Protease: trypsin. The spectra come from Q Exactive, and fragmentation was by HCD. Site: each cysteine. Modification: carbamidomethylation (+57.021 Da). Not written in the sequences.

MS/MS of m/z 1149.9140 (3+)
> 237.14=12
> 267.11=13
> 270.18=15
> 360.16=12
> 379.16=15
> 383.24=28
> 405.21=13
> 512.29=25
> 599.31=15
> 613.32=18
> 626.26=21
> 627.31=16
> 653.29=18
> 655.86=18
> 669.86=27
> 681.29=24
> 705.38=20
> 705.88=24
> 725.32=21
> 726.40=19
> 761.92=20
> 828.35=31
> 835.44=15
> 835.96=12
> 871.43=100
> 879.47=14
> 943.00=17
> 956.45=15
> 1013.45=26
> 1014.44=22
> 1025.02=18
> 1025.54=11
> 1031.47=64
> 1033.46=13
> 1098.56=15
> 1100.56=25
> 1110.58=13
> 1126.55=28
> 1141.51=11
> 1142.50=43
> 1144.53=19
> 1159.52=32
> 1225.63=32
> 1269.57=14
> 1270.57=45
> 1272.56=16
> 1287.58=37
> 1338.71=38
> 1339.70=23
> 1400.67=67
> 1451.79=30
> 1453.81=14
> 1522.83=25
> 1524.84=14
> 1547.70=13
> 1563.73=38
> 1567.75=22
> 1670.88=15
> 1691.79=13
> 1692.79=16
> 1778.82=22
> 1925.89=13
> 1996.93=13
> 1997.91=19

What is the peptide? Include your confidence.
1. DLGEEHFKGLVLIAFSQYLQQCPFDEHVK (firm, 99%)

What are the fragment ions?
237.14,HV internal
267.11,EH internal
270.18,GLV internal
360.16,PFD internal
379.16,SQY internal
383.24,y3
405.21,QYL internal
512.29,y4
613.32,b11++
626.26,PFDEH internal
627.31,y5
653.29,a6
669.86,b12++
681.29,b6
725.32,PFDEHV internal
726.40,b13++
761.92,b14++
828.35,b7
871.43,y7
943.00,b17++
956.45,b8
1014.44,y8-NH3
1031.47,y8
1098.56,a10
1126.55,b10
1141.51,y9-H2O
1142.50,y9-NH3
1159.52,y9
1225.63,b11
1269.57,y10-H2O
1270.57,y10-NH3
1287.58,y10
1338.71,b12
1400.67,y11
1451.79,b13
1522.83,b14
1563.73,y12
1691.79,y13
1692.79,y13 isotope
1778.82,y14
1925.89,y15
1996.93,y16

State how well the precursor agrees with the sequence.
m/z (calc) = 1149.9062; error = +6.7 ppm.

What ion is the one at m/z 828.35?
That peak, m/z 828.35, is b7: the first 7 residues (DLGEEHF), charge 1+.

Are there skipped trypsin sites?
The missed-cleavage count is 1, with no cut after K8.

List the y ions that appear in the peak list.
y3, y4, y5, y7, y8, y9, y10, y11, y12, y13, y14, y15 and y16.